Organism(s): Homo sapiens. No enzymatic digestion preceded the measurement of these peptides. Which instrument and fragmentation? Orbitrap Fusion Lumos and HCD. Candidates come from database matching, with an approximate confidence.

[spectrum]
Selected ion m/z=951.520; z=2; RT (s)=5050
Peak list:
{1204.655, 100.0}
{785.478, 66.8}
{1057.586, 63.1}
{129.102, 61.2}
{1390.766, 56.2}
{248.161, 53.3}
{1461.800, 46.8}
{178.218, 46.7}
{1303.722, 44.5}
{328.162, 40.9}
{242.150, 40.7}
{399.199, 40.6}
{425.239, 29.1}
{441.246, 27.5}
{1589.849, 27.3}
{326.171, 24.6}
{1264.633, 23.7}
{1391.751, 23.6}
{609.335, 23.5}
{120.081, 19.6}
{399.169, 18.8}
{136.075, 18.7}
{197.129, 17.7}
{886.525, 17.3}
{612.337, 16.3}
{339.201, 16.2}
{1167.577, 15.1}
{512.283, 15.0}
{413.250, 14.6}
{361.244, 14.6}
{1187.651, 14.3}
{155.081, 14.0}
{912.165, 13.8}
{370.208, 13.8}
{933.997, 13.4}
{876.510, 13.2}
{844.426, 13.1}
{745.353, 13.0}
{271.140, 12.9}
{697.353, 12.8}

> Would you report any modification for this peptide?
None to report.

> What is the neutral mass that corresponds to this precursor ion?
Neutral mass = 2 × (m/z − 1.00728) = 1901.025 Da.

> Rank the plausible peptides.
GAIAGAASVFGNTPLDVIKT (confident)

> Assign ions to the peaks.
120.08 (F immonium); 242.15 (b3); 248.16 (y2); 271.14 (internal AGAA); 326.17 (internal PLD); 361.24 (y3); 370.21 (b5); 413.25 (a6); 425.24 (internal PLDV); 441.25 (b6); 512.28 (b7); 785.48 (y7); 886.53 (y8); 1057.59 (y10); 1204.66 (y11); 1303.72 (y12); 1390.77 (y13); 1461.80 (y14); 1589.85 (y16)